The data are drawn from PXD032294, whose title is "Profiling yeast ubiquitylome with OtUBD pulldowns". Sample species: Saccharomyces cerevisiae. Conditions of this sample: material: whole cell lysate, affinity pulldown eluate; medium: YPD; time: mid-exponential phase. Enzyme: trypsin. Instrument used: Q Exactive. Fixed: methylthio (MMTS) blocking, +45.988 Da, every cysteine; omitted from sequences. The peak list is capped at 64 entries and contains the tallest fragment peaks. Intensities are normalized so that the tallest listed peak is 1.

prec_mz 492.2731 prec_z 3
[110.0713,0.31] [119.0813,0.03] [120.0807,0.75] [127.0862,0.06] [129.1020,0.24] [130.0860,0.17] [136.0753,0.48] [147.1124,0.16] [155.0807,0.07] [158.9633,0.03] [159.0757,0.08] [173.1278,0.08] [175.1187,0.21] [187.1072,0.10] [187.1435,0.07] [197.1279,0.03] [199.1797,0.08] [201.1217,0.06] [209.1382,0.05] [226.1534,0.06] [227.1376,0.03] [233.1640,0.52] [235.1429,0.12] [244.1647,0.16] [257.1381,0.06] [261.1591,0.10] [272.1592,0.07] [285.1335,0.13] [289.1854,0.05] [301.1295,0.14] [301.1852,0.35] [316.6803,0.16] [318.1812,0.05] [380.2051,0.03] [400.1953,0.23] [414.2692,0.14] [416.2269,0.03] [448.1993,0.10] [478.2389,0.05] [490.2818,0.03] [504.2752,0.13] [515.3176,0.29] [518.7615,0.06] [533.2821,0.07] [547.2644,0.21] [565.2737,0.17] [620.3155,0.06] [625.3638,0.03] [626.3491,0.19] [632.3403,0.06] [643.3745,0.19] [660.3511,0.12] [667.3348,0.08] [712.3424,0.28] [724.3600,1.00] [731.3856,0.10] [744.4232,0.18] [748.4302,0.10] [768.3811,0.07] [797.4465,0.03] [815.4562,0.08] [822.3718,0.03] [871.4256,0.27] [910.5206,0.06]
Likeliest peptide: VYHFIATQTLGPK (confident, 99%)
Modified residues: none; Calculated mass: 1473.7980 Da; Precursor error: -0.4 ppm; Intensity explained: 62%; Bonds covered: 10 of 12; Precursor neutral mass: 1473.797 Da; Stretches of unproven order: V1-H3
Assignments: [(147.11, "y1"), (244.16, "y2"), (301.19, "y3"), (414.27, "y4"), (515.32, "y5"), (643.37, "y6"), (744.42, "y7"), (815.46, "y8"), (400.20, "b3"), (547.26, "b4"), (660.35, "b5"), (731.39, "b6"), (129.10, "y1-18"), (130.09, "y1-17"), (226.15, "y2-18"), (227.14, "y2-17"), (625.36, "y6-18"), (626.35, "y6-17"), (797.45, "y8-18"), (235.14, "a2"), (127.09, "int(GP-28)"), (155.08, "int(GP)"), (233.16, "int(FI-28)"), (257.14, "int(HF-28)"), (261.16, "int(FI)"), (272.16, "int(TLG)"), (285.13, "int(HF)"), (301.13, "int(YH)"), (448.20, "int(YHF)"), (110.07, "H immonium"), (120.08, "F immonium"), (136.08, "Y immonium")]